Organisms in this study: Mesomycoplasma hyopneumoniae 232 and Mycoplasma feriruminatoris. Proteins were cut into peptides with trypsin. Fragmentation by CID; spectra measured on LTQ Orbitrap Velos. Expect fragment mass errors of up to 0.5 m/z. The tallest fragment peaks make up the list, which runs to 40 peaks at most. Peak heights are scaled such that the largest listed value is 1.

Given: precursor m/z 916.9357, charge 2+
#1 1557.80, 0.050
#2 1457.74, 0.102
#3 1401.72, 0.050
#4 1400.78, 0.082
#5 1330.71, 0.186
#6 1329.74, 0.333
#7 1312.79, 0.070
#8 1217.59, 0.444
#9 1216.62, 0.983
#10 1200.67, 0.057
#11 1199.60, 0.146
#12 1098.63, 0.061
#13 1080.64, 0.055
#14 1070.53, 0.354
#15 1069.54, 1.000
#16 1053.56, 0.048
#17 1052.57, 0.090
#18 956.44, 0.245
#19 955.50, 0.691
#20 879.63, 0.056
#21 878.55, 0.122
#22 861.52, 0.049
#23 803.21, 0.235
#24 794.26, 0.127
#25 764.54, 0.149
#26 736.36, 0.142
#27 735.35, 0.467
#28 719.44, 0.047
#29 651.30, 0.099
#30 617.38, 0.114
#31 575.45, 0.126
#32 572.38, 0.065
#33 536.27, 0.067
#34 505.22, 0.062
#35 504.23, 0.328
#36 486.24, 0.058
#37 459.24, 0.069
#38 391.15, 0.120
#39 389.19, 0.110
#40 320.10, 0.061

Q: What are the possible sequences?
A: IDFGALFNGYC(cam)ADITR (99%)

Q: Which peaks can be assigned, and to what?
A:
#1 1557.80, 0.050 [b14]
#2 1457.74, 0.102 [y13]
#3 1401.72, 0.050 [y12 M+1]
#4 1400.78, 0.082 [y12]
#5 1330.71, 0.186 [y11 M+1]
#6 1329.74, 0.333 [y11]
#7 1312.79, 0.070 [none]
#8 1217.59, 0.444 [y10 M+1]
#9 1216.62, 0.983 [y10]
#10 1200.67, 0.057 [y10-NH3 M+1]
#11 1199.60, 0.146 [y10-NH3]
#12 1098.63, 0.061 [b10]
#13 1080.64, 0.055 [b10-H2O]
#14 1070.53, 0.354 [y9 M+1]
#15 1069.54, 1.000 [y9]
#16 1053.56, 0.048 [y9-NH3 M+1]
#17 1052.57, 0.090 [y9-NH3]
#18 956.44, 0.245 [y8 M+1]
#19 955.50, 0.691 [y8]
#20 879.63, 0.056 [b8 M+1]
#21 878.55, 0.122 [b8]
#22 861.52, 0.049 [b8-NH3]
#23 803.21, 0.235 [y14^2]
#24 794.26, 0.127 [none]
#25 764.54, 0.149 [b7]
#26 736.36, 0.142 [y6 M+1]
#27 735.35, 0.467 [y6]
#28 719.44, 0.047 [none]
#29 651.30, 0.099 [none]
#30 617.38, 0.114 [b6]
#31 575.45, 0.126 [y5]
#32 572.38, 0.065 [none]
#33 536.27, 0.067 [none]
#34 505.22, 0.062 [none]
#35 504.23, 0.328 [b5 or y4]
#36 486.24, 0.058 [none]
#37 459.24, 0.069 [none]
#38 391.15, 0.120 [none]
#39 389.19, 0.110 [y3]
#40 320.10, 0.061 [none]